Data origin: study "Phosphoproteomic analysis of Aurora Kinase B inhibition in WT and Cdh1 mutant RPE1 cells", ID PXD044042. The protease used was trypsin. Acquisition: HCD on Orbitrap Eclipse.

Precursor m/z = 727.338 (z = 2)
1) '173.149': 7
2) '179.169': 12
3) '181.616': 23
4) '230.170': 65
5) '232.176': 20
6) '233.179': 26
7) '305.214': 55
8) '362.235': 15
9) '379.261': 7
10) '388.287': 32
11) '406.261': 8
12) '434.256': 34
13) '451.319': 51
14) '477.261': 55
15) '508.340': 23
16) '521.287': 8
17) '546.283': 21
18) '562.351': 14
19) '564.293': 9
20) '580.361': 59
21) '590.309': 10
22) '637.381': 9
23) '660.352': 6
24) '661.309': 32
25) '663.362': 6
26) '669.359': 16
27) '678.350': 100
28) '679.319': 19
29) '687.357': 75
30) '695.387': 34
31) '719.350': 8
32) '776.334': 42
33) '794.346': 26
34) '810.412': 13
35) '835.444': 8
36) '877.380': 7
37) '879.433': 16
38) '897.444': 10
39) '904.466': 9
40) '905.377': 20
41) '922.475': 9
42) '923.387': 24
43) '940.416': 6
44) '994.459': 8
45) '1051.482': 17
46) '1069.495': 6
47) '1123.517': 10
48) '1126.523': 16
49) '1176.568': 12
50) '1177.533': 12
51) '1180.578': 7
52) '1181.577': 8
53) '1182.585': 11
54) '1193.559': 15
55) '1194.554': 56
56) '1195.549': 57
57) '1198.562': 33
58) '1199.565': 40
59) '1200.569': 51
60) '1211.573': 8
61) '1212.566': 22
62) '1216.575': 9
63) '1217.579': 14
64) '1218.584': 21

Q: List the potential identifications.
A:
- [TMTpro]-GDS[Phospho]DDEK[TMTpro] (confidence 0.99)

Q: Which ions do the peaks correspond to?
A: 451.32: y1 | 580.36: y2 | 695.39: y3 | 810.41: y4 | 362.24: b1 | 477.26: b2 | 562.35: y2-H2O | 879.43: y5-H3PO4 | 994.46: y6-H3PO4 | 546.28: b3-H3PO4 | 661.31: b4-H3PO4 | 776.33: b5-H3PO4 | 905.38: b6-H3PO4 | 678.35: prec-H3PO4++ | 305.21: cleaved tag

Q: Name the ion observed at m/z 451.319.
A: Identity of m/z 451.319: y1 - the last residue (K), charge 1+.

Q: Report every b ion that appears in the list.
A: b1 and b2.

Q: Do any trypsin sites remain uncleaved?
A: No.